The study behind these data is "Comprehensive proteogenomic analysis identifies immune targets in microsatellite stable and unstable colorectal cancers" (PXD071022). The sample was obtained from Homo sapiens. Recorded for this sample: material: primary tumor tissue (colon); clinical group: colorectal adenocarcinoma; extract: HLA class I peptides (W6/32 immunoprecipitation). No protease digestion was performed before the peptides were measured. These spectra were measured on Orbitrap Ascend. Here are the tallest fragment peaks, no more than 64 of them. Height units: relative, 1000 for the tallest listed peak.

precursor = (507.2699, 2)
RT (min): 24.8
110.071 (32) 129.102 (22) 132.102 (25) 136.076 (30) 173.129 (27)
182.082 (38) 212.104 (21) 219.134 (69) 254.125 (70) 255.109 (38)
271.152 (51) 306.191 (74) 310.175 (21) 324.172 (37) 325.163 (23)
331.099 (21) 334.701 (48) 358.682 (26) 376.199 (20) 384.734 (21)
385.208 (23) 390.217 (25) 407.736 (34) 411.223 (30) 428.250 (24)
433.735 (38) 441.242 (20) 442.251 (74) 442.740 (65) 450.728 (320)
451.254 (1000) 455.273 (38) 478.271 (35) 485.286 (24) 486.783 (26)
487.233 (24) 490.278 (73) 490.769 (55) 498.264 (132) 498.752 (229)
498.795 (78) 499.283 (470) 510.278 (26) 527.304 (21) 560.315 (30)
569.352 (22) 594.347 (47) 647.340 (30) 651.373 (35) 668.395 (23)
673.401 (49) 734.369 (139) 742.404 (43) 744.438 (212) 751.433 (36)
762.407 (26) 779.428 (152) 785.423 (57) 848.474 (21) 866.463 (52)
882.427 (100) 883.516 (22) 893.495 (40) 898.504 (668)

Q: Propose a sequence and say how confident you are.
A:
  DRVRHSML 0.99

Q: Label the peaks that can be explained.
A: 898.504 (y7), 498.752 (parent-17^2), 734.369 (b6-17), 498.264 (parent-18^2), 882.427 (b7), 254.125 (b2-18), 742.404 (y6), 255.109 (b2-17), 324.172 (b5-17^2), 110.071 (imm H), 647.340 (b5-17), 510.278 (b4-17), 132.102 (y1), 487.233 (y4), 527.304 (b4), 441.242 (y7-17^2), 376.199 (b6^2)
Probable second peptide in the scan: NRALRGQSL [z=2] - 219.134 (y2), 271.152 (b2), 455.273 (b4), 560.315 (y5), 668.395 (b6), 673.401 (y6), 744.438 (y7)